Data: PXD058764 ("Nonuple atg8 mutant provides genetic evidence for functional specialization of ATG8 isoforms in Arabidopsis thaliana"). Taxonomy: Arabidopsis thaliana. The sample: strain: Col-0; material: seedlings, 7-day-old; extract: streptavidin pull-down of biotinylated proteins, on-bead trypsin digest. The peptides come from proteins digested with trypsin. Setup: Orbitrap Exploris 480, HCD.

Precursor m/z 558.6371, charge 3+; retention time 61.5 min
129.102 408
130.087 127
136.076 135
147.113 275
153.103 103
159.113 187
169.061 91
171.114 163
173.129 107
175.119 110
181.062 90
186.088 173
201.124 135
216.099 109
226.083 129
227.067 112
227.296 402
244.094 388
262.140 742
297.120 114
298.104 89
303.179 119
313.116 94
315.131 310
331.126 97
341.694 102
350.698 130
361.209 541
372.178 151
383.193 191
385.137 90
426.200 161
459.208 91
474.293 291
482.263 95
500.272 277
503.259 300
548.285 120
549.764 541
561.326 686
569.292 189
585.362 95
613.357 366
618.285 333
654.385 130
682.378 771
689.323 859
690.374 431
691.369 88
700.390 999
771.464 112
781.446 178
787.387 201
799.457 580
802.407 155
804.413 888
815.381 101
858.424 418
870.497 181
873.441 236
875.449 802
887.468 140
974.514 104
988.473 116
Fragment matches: 147.113 y1; 262.140 y2; 361.209 y3; 474.293 y4; 561.326 y5; 690.374 y6; 804.413 y7; 875.449 y8; 974.514 y9; 500.272 b4; 613.357 b5; 700.390 b6; 350.698 b6^2; 799.457 b7; 870.497 b8; 129.102 y1-H2O; 130.087 y1-NH3; 787.387 y7-NH3; 858.424 y8-NH3; 482.263 b4-H2O; 682.378 b6-H2O; 341.694 b6-H2O^2; 781.446 b7-H2O; 548.285 b10-H2O^2; 585.362 a5; 771.464 a7; 171.114 internal VA; 173.129 internal LS-CO; 186.088 internal AN; 201.124 internal LS; 216.099 internal NE-CO; 226.083 internal NE-H2O; 244.094 internal NE; 297.120 internal ANE-H2O; 313.116 internal NES-H2O; 315.131 internal ANE; 331.126 internal NES; 372.178 internal IEE; 459.208 internal EELS
First choice: KIEELSVANESLVDK
Chance of being right: 0.99
Backbone bonds with an ion: 11 of 14
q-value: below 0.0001
Precursor neutral mass: 1672.889 Da